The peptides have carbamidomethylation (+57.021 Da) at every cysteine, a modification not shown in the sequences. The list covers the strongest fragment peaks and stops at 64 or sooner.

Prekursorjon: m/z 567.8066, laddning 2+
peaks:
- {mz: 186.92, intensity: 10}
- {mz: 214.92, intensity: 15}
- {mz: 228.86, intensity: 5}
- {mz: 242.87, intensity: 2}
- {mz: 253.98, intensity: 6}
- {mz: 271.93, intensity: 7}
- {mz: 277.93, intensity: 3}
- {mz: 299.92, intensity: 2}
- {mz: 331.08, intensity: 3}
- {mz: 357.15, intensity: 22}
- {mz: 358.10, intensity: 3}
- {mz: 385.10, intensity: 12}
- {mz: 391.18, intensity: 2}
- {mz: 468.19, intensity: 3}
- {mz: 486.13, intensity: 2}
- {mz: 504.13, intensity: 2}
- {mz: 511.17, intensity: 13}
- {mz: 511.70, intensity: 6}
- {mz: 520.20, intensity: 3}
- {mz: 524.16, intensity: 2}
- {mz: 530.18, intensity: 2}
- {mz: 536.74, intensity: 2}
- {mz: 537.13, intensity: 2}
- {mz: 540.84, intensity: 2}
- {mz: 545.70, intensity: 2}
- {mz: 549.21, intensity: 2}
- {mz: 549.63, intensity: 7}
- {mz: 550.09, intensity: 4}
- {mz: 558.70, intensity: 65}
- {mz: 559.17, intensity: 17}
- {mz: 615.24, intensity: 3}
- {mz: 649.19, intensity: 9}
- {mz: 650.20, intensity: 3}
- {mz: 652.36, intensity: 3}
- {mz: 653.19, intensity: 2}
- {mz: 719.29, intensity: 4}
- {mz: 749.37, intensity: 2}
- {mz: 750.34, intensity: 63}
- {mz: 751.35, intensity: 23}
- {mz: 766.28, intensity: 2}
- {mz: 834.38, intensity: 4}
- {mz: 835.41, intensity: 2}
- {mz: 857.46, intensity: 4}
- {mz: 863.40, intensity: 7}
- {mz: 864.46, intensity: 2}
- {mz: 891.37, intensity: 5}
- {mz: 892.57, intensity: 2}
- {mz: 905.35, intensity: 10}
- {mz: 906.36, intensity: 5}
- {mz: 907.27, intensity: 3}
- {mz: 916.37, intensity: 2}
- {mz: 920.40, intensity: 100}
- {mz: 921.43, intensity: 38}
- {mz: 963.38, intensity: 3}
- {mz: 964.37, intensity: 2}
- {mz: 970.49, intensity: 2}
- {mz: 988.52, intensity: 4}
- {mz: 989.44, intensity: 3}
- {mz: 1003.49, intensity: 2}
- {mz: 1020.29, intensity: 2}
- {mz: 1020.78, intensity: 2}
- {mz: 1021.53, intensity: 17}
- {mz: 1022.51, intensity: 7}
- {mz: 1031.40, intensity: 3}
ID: ITGITEEIMK
Confidence: very high, 99%
Calculated monoisotopic mass: 1133.6002 Da | Mass error: -1.4 ppm | Matched intensity: 77% | Bonds covered: 9 of 9
What each peak is: y8 = 920.40, prec-H2O++ = 558.70, y6 = 750.34, y8 isotope = 921.43, y6 isotope = 751.35, a4 = 357.15, y9 = 1021.53, b2 = 214.92, y9++ = 511.17, b4 = 385.10, a2 = 186.92, y5 = 649.19, y9 isotope = 1022.51, y7 = 863.40, b3-H2O = 253.98, b9 = 988.52, b8 = 857.46, b6 = 615.24, y2 = 277.93, b5-H2O = 468.19, y4 = 520.20, b9 isotope = 989.44, y5 isotope = 650.20, y9-H2O = 1003.49, b9-H2O = 970.49, y3 = 391.18, b5 = 486.13, y7 isotope = 864.46

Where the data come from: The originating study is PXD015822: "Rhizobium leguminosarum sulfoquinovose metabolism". The sample analysed here came from Rhizobium cf. leguminosarum. The sample: material: whole cell lysate; treatment: sulfoquinovose. The protease here was trypsin. Spectra were recorded on LTQ Orbitrap Elite using CID fragmentation. Low-resolution MS/MS; allow 0.5 m/z on fragment masses.